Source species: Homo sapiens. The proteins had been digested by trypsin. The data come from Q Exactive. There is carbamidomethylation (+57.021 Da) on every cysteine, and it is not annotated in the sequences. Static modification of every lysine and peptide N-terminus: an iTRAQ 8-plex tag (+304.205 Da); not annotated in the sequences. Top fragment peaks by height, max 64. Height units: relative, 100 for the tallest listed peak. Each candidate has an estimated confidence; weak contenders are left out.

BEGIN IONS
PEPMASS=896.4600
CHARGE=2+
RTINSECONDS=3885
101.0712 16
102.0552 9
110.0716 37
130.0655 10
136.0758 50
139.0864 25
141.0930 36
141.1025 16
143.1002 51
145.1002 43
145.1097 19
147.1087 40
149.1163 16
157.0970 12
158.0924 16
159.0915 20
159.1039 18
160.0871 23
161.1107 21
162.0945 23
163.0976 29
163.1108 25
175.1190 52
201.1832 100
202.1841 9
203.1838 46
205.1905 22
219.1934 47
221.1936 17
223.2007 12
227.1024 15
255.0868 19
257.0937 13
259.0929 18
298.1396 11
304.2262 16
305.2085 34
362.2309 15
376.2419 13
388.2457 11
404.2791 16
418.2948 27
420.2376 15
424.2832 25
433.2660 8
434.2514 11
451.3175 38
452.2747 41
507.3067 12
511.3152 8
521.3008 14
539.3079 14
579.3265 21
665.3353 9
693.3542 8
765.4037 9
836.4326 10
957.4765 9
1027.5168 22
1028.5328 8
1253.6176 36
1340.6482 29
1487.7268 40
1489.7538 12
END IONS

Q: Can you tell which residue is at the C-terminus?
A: R (arginine).

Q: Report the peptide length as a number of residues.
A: A total of 12 residues.

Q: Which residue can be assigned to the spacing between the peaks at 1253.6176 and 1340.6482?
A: The gap is 87.0306, which matches serine (S), residue mass 87.0320.

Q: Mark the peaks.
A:
175.1190 y1
579.3265 y4
1027.5168 y8
1253.6176 y10
1340.6482 y11
452.2747 b1
539.3079 b2
765.4037 b4
836.4326 b5
158.0924 y1-NH3
521.3008 b2-H2O
424.2832 a1
511.3152 a2
298.1396 PEA internal
101.0712 imm(Q)
102.0552 imm(E)
136.0758 imm(Y)

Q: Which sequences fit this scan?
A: FSPEAFTEQLYR (99%)

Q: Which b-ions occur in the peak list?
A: b1, b2, b4 and b5.

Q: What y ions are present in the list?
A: y1, y4, y8, y10 and y11.

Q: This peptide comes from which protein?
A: Alpha-1,3/1,6-mannosyltransferase ALG2 (ALG2, Q9H553), residues 398 to 409.